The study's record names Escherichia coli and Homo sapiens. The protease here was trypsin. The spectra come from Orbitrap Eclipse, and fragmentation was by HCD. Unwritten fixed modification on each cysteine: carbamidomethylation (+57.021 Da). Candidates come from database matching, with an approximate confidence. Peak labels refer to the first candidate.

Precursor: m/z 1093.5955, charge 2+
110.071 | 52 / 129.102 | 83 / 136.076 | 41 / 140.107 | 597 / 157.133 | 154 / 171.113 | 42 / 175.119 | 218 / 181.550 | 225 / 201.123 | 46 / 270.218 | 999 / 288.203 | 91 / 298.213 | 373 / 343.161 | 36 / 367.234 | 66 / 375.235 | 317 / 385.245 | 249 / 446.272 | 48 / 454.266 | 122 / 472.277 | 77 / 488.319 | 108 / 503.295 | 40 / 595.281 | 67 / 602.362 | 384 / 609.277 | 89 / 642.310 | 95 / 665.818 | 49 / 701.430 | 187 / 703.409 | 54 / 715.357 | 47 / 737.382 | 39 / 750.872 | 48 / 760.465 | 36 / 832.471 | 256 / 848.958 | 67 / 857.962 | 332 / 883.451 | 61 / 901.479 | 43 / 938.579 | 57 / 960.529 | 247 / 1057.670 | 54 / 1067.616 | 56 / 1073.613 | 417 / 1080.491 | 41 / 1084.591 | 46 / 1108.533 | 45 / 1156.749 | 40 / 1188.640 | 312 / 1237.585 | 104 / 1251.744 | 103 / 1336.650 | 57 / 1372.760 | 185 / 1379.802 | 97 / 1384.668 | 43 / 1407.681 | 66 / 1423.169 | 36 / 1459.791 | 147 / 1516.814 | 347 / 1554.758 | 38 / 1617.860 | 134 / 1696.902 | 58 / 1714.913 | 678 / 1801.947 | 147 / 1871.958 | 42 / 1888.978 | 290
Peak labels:
175.119 y1
288.203 y2
375.235 y3
488.319 y4
602.362 y5
701.430 y6
832.471 y7
960.529 y8
1073.613 y9
1188.640 y10
1372.760 y11
1459.791 y12
1516.814 y13
1617.860 y14
1714.913 y15
857.962 y15^2
1801.947 y16
901.479 y16^2
1888.978 y17
298.213 b2
385.245 b3
472.277 b4
1696.902 y15-18
848.958 y15-18^2
1871.958 y17-17
367.234 b3-18
454.266 b4-18
157.133 a1
270.218 a2
1084.591 parent-18^2
201.123 int IS
343.161 int SPTG
642.310 int PTGSK(prop)D
Plausible peptides:
* K(prop)ISSPTGSK(prop)DLQMVNISLR | probable
Molecular formula: C94H164N26O31S
Calculated mass: 2185.1777 Da
Precursor error: -0.6 ppm
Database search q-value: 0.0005
Taxon: Homo sapiens
Neutral mass: 2185.176 Da